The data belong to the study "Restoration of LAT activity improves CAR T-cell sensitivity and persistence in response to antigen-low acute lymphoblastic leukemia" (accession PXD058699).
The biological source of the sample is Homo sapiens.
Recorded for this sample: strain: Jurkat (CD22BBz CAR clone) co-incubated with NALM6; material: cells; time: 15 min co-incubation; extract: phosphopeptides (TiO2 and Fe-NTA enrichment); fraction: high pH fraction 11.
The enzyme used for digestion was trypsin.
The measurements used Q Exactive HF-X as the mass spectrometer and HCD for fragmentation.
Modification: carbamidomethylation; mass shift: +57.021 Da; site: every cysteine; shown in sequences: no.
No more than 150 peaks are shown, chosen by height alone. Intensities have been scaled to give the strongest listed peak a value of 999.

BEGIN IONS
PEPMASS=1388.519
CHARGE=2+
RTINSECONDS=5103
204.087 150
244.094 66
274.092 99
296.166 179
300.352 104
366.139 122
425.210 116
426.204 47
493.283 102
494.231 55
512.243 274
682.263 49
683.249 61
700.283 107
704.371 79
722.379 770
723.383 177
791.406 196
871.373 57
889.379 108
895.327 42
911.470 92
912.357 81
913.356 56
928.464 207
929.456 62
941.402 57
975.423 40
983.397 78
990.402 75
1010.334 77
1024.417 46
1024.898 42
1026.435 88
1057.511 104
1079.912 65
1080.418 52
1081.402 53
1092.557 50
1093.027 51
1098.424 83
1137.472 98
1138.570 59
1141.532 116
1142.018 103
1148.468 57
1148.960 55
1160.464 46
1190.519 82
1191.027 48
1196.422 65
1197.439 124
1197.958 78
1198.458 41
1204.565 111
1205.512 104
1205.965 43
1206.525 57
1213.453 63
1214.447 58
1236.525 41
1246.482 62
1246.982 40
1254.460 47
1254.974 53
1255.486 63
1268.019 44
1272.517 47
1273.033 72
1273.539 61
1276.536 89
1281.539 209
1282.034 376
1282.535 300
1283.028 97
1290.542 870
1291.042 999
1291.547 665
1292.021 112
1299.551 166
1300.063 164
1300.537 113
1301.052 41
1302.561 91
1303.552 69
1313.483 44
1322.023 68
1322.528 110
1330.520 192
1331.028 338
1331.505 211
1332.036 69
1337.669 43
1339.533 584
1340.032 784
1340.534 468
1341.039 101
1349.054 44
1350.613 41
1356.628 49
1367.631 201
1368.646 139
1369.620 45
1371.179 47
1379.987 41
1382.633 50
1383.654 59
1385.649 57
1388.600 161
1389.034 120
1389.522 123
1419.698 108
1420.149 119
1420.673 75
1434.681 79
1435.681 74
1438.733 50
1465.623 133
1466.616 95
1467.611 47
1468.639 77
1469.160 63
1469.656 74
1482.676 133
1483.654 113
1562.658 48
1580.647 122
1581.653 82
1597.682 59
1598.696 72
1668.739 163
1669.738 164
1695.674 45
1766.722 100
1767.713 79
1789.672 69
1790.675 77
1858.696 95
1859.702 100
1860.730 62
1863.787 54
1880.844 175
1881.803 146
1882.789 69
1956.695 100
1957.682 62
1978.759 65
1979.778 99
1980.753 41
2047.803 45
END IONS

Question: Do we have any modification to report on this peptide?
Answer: Yes, this peptide carries phosphorylation on S7, phosphorylation on S17 and a heavy SILAC label on R23.

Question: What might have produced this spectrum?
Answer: GLNGCES[+79.9663]PDADDYFEHS[+79.9663]PLSEDR[+6.0201]
Confidence: confident
Alternatives: n/a

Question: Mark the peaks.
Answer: 296.17 y(2) | 425.21 y(3) | 512.24 y(4) | 722.38 y(6) | 889.38 y(7) | 1026.44 y(8) | 1302.56 y(10) | 1465.62 y(11) | 1580.65 y(12) | 1695.67 y(13) | 1766.72 y(14) | 1978.76 y(16) | 1010.33 b(9) | 1196.42 b(11) | 494.23 y(4)-H2O | 704.37 y(6)-H2O | 791.41 y(7)-H3PO4 | 871.37 y(7)-H2O | 928.46 y(8)-H3PO4 | 1057.51 y(9)-H3PO4 | 1137.47 y(9)-H2O | 1204.57 y(10)-H3PO4 | 1367.63 y(11)-H3PO4 | 1482.68 y(12)-H3PO4 | 1562.66 y(12)-H2O | 1597.68 y(13)-H3PO4 | 1668.74 y(14)-H3PO4 | 1880.84 y(16)-H3PO4 | 2047.80 y(17)-H3PO4 | 1024.42 y(17)-H3PO4++ | 1197.44 y(20)-H3PO4++ | 1254.46 y(21)-H3PO4++ | 700.28 b(7)-H3PO4 | 912.36 b(9)-H3PO4 | 983.40 b(10)-H3PO4 | 1098.42 b(11)-H3PO4 | 1213.45 b(12)-H3PO4 | 1789.67 b(16)-H3PO4 | 1956.70 b(17)-H3PO4 | 1339.53 precursor-H3PO4++ | 1379.99 precursor-NH3++ | 723.38 y(6) iso1 | 913.36 b(9)-H3PO4 iso1 | 1214.45 b(12)-H3PO4 iso1 | 1340.03 precursor-H3PO4++ iso1 | 1340.53 precursor-H3PO4++ iso2 | 1341.04 precursor-H3PO4++ iso3 | 1368.65 y(11)-H3PO4 iso1 | 1466.62 y(11) iso1 | 1467.61 y(11) iso2 | 1581.65 y(12) iso1 | 1598.70 y(13)-H3PO4 iso1 | 1669.74 y(14)-H3PO4 iso1 | 1767.71 y(14) iso1 | 1790.68 b(16)-H3PO4 iso1 | 1957.68 b(17)-H3PO4 iso1 | 1979.78 y(16) iso1

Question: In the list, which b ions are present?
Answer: b9 and b11.

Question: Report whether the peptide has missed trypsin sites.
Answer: Zero missed sites.

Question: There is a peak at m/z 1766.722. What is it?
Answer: m/z 1766.722 = y(14); the last 14 residues (ADDYFEHSPLSEDR), charge 1+.

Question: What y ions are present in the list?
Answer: y2, y3, y4, y6, y7, y8, y10, y11, y12, y13, y14 and y16.